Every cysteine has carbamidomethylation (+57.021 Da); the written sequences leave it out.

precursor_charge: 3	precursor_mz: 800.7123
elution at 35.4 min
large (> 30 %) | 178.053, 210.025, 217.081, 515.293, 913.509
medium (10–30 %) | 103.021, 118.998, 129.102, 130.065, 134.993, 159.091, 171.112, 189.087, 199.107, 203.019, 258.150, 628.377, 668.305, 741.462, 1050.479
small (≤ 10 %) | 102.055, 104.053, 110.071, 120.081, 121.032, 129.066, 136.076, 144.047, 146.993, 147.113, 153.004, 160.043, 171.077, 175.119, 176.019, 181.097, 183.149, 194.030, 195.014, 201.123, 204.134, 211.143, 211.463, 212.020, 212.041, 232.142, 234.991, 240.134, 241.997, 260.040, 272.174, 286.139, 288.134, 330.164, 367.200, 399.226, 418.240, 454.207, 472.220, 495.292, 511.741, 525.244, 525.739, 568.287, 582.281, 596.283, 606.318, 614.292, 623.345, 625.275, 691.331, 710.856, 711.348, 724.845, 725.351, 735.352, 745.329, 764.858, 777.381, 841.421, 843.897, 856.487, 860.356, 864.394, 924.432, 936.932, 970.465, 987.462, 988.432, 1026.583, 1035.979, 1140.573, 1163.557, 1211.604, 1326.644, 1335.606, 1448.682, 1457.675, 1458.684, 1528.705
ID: TDLPTWSAAMDAGLESMQKYGK
Chance of being right: 0.99
Monoisotopic mass: 2399.1137 Da
Share of listed intensity explained: 27%
Bond coverage: 17 of 21
From protein: Triokinase/FMN cyclase (Tkfc, Q8VC30)
Position in protein: 466-487
Taxon: Mus musculus
Neutral mass: 2399.115 Da
Order taken from the database: T1-D2, S7-A8, G13-L14, S16-M17
Peak assignments:
* 147.113 = y1+
* 204.134 = y2+
* 367.200 = y3+
* 495.292 = y4+
* 623.345 = y5+
* 841.421 = y7+
* 970.465 = y8+
* 1140.573 = y10+
* 1211.604 = y11+
* 606.318 = y11++
* 1326.644 = y12+
* 1457.675 = y13+
* 1528.705 = y14+
* 764.858 = y14++
* 843.897 = y16++
* 936.932 = y17++
* 987.462 = y18++
* 1035.979 = y19++
* 217.081 = b2+
* 330.164 = b3+
* 129.102 = y1-H2O+
* 189.087 = a2+
* 472.220 = internal PTWS
* 614.292 = internal PTWSAA
* 102.055 = imm. E
* 104.053 = imm. M
* 136.076 = imm. Y
* 159.091 = imm. W
* 1458.684 = y13+ 13C

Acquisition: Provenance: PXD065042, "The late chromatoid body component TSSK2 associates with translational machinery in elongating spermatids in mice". The sample was sourced from Mus musculus. Conditions of this sample: strain: C57BL/6; material: testis lysate; treatment: anti-TSSK2 immunoprecipitation; extract: co-immunoprecipitation on Protein G beads. The protease here was trypsin. Spectra were recorded on Q Exactive HF using HCD fragmentation.